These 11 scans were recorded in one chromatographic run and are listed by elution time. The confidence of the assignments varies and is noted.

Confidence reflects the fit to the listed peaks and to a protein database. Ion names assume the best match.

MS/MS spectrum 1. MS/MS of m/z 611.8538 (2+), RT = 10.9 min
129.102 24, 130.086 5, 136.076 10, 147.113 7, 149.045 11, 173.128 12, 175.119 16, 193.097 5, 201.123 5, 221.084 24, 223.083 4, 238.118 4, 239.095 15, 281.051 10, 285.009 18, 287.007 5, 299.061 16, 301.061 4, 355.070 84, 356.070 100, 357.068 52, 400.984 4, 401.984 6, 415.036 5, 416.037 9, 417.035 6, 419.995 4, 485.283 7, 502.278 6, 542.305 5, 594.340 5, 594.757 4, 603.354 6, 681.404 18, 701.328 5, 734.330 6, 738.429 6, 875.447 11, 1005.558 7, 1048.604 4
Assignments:
y_7: 681.404
y_1: 175.119
a_2: 173.128
y_5: 485.283
y_10-NH3: 1005.558
b_7: 738.429
b_5: 542.305
b_2: 201.123
Candidates, best first:
1. SIGQRPVPGVGR (80%)
Neutral mass: 1221.693 Da

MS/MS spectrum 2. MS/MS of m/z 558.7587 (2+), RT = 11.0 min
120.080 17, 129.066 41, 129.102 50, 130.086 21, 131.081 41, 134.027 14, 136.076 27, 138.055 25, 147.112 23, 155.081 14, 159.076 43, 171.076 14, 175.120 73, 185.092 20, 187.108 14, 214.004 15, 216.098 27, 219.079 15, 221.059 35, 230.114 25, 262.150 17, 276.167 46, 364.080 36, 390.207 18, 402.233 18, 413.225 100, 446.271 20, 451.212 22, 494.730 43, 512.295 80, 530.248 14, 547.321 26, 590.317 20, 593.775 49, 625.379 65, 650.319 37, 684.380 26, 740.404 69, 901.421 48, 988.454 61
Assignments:
y_3: 413.225
y_4: 512.295
y_1: 175.120
y_6: 740.404
y_5: 625.379
y_8: 988.454
y_7: 901.421
y_2: 276.167
y_8++: 494.730
AS internal: 159.076
AS-CO internal: 131.081
b_2: 129.066
SC[+58.0055]D internal: 364.080
b_3: 216.098
y_7++: 451.212
y_9++: 530.248
Candidates, best first:
1. GASC[+58.0055]DLVHTR (90%)
Organism: Mus musculus | Neutral mass: 1115.503 Da

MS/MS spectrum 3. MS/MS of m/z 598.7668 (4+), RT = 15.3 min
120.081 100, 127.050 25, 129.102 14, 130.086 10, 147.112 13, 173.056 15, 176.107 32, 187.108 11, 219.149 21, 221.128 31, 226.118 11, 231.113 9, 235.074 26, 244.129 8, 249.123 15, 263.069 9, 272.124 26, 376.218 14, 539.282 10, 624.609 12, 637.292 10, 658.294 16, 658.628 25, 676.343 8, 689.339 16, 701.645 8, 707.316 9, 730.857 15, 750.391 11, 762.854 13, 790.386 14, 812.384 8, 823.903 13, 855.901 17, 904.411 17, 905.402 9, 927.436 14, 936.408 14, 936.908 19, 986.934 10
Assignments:
imm. F: 120.081
FT-CO internal: 221.128
TC[+58.0055]-CO internal: 235.074
b_3: 272.124
y_16+++ iso1: 658.628
y_15++ iso1: 936.908
y_15-CH4SO++: 904.411
y_14++: 855.901
y_11++: 689.339
y_16+++: 658.294
y_12-CH4SO++: 730.857
b_2: 173.056
FT internal: 249.123
y_7: 927.436
y_1-H2O: 129.102
y_3: 376.218
y_15++: 936.408
y_6: 790.386
y_12++: 762.854
y_1: 147.112
y_14-CH4SO++: 823.903
y_15+++: 624.609
SV internal: 187.108
y_5+++: 226.118
y_16++: 986.934
y_1-NH3: 130.086
y_4: 539.282
FT-H2O internal: 231.113
y_17+++: 707.316
TC[+58.0055] internal: 263.069
y_5: 676.343
a_3: 244.129
y_13++: 812.384
Candidates, best first:
1. GDVFTC[+58.0055]SVM[+15.9949]HEALHNHYTQK as its M+1 isotope (90%)
Neutral mass: 2391.038 Da (M+1 peak)

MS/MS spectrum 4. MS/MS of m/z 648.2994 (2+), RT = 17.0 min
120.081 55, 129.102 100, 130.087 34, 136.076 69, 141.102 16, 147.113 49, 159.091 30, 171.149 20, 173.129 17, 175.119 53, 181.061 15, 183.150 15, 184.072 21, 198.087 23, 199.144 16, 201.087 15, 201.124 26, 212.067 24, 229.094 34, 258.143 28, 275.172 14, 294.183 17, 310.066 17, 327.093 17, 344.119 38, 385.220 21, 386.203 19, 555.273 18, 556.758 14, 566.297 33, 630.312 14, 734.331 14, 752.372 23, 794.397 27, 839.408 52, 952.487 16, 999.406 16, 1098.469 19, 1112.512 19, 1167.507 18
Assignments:
y_1-H2O: 129.102
imm. F: 120.081
y_1: 147.113
y_1-NH3: 130.087
imm. W: 159.091
y_2-NH3: 258.143
y_9: 1167.507
y_2: 275.172
Candidates, best first:
1. KDAEEWFN[Deamidated]QK (40%)
2. KDAEEWFNQ[Deamidated]K (5%)
These differ only in where the modification sits.
Neutral mass: 1294.584 Da

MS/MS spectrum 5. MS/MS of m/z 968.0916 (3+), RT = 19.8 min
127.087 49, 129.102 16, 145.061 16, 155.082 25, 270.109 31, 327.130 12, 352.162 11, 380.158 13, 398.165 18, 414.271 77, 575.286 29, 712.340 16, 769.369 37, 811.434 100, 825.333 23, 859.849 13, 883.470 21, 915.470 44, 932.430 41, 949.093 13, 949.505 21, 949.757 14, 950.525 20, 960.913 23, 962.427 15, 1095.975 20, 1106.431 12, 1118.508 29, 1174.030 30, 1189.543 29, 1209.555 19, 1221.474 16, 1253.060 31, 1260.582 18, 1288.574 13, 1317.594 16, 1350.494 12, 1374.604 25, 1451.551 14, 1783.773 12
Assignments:
y_4: 414.271
a_2: 127.087
y_8: 932.430
y_7: 769.369
y_23++: 1253.060
b_3: 270.109
y_21++: 1174.030
y_9: 1118.508
y_10: 1189.543
y_5: 575.286
b_2: 155.082
y_26++: 1374.604
y_16++: 960.913
b_22++: 1095.975
y_22++: 1209.555
y_11: 1260.582
b_5: 398.165
y_1-H2O: 129.102
b_15-NH3: 1317.594
precursor-NH3+++: 962.427
y_27+++: 949.093
y_24++: 1288.574
b_5-H2O: 380.158
y_15: 1783.773
b_4: 327.130
Candidates, best first:
1. GPN[+0.9840]GASAGVAAQHSQC[+58.0055]FAAWYGHC[+58.0055]PGLK (90%)
Organism: Mus musculus | Neutral mass: 2901.253 Da

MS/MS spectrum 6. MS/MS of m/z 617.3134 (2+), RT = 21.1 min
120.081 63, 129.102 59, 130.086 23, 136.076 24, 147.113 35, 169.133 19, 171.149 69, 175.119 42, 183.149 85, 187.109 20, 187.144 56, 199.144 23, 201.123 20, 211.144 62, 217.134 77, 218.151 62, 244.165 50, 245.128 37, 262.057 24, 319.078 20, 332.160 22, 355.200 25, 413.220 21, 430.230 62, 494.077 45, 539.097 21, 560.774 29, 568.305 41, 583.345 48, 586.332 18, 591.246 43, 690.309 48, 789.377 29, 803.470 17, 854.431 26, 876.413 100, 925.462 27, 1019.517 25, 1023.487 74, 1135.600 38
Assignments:
y_8: 876.413
a_2: 183.149
PF-CO internal: 217.134
y_9: 1023.487
VV-CO internal: 171.149
imm. F: 120.081
y_4: 430.230
b_2: 211.144
y_2: 218.151
y_1-H2O: 129.102
y_6: 690.309
y_5: 591.246
PF internal: 245.128
y_1: 147.113
y_10++: 560.774
y_7: 789.377
y_1-NH3: 130.086
VV internal: 199.144
PFS internal: 332.160
y_2-NH3: 201.123
SV internal: 187.109
Candidates, best first:
1. LPFSVVC[+58.0055]PDAK (90%)
Organism: Mus musculus | Neutral mass: 1232.612 Da

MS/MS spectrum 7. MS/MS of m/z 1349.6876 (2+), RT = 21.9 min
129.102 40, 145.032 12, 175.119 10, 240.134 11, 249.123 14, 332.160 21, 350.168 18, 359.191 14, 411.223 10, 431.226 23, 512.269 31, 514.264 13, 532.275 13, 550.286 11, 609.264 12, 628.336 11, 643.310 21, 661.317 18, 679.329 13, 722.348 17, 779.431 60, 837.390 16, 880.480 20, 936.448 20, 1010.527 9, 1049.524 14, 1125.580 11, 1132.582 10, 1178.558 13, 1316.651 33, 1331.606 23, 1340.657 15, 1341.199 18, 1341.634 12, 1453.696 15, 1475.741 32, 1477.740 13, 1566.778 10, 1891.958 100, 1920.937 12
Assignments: nothing assigned
Candidates, best first: unknown
Neutral mass: 2697.361 Da

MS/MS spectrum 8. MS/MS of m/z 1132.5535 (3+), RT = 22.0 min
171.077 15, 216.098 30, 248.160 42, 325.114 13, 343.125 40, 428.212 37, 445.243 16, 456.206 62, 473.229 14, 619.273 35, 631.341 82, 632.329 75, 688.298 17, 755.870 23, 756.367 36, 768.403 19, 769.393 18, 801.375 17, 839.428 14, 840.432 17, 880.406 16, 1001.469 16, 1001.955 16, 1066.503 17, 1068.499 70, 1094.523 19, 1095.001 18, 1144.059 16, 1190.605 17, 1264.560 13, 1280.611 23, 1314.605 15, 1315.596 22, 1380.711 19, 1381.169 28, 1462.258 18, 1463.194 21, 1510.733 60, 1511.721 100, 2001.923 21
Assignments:
y_14: 1511.721
y_6: 632.329
b_5-NH3: 456.206
y_2: 248.160
b_4-NH3: 343.125
y_14++: 756.367
b_6-NH3: 619.273
b_2: 216.098
y_25++: 1280.611
y_12: 1315.596
y_19: 2001.923
y_21++: 1094.523
y_7: 769.393
b_12-H2O: 1190.605
y_8: 840.432
y_22++: 1144.059
y_19++: 1001.469
a_5: 445.243
b_5: 473.229
Candidates, best first:
1. QSSGLYSLSSVVSVTSSSQPVTC[+58.0055]NVAHPATN[+0.9840]TK (35%)
2. QSSGLYSLSSVVSVTSSSQPVTC[+58.0055]N[+0.9840]VAHPATNTK (35%)
3. QSSGLYSLSSVVSVTSSSQ[+0.9840]PVTC[+58.0055]NVAHPATNTK (15%)
These differ only in where the modification sits.
Neutral mass: 3394.639 Da

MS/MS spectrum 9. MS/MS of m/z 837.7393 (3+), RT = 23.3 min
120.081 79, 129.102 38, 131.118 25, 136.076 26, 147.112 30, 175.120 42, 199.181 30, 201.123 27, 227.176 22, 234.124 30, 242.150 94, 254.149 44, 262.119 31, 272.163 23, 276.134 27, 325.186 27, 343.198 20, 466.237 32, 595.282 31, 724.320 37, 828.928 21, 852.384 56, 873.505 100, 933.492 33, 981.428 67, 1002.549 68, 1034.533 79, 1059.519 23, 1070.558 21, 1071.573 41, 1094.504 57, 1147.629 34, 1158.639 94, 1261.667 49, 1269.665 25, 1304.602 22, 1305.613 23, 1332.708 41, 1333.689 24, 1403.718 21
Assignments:
b_2: 242.150
imm. F: 120.081
y_7: 981.428
y_8: 1094.504
y_6: 852.384
y_1: 175.120
y_5: 724.320
y_3: 466.237
y_4: 595.282
imm. Y: 136.076
b_10 iso1: 1305.613
b_10: 1304.602
Candidates, best first:
1. LQQLFNHT[Formyl]M[Oxidation]FILEQEEYQR (75%)
Neutral mass: 2510.196 Da

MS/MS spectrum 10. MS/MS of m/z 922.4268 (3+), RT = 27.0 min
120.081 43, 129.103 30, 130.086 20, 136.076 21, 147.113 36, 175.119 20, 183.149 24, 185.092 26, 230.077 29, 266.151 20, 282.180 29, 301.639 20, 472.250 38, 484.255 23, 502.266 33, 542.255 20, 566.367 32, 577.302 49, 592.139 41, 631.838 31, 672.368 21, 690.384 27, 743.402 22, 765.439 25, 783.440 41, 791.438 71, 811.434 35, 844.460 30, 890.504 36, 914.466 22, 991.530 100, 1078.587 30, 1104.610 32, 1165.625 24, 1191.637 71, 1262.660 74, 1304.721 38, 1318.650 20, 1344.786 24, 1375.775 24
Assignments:
y_12: 1262.660
y_7: 791.438
y_5: 577.302
imm. F: 120.081
PC[+58.0055]C[+58.0055]GD internal: 592.139
b_8: 783.440
y_8: 890.504
y_1: 147.113
b_5: 502.266
y_12++: 631.838
y_1-H2O: 129.103
y_10: 1078.587
PLA internal: 282.180
y_6: 690.384
PS internal: 185.092
b_8-H2O: 765.439
y_11: 1165.625
b_5-H2O: 484.255
y_1-NH3: 130.086
Candidates, best first:
1. APSVFPLAPC[+58.0055]C[+58.0055]GDT[+27.9949]PSSTVTLGC[+58.0055]LVK (35%)
Neutral mass: 2764.259 Da

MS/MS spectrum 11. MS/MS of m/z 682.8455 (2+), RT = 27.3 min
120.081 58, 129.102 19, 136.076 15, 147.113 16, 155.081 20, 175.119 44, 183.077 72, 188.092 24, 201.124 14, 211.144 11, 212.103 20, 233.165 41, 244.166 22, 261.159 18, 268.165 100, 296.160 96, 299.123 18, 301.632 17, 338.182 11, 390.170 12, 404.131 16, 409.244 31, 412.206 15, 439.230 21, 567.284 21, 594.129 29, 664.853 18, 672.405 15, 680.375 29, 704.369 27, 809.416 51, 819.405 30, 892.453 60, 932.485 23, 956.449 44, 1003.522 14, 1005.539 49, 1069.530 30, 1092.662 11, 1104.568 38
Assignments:
a_3: 268.165
b_3: 296.160
b_2: 183.077
y_7-CH4SO: 892.453
y_6: 809.416
y_8-CH4SO: 1005.539
y_7: 956.449
y_1: 175.119
b_4: 409.244
y_8: 1069.530
y_5: 680.375
y_4: 567.284
y_3: 439.230
a_2: 155.081
imm. Y: 136.076
LM[Oxidation]E internal: 390.170
PI internal: 211.144
y_2: 338.182
Candidates, best first:
1. [Formyl]-GPILM[Oxidation]ELQTYR (85%)
Organism: Mus musculus | Neutral mass: 1363.676 Da

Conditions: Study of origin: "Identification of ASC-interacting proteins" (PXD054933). Sampled organism(s): Mus musculus. Experimental condition: material: bone marrow-derived macrophages; genotype: Asc knockout; treatment: LPS plus ATP; dose: LPS 500 ng/mL, ATP 5 mM; extract: anti-ASC immunoprecipitation. Digestion enzyme: trypsin. Spectra were recorded on Q Exactive HF using HCD fragmentation.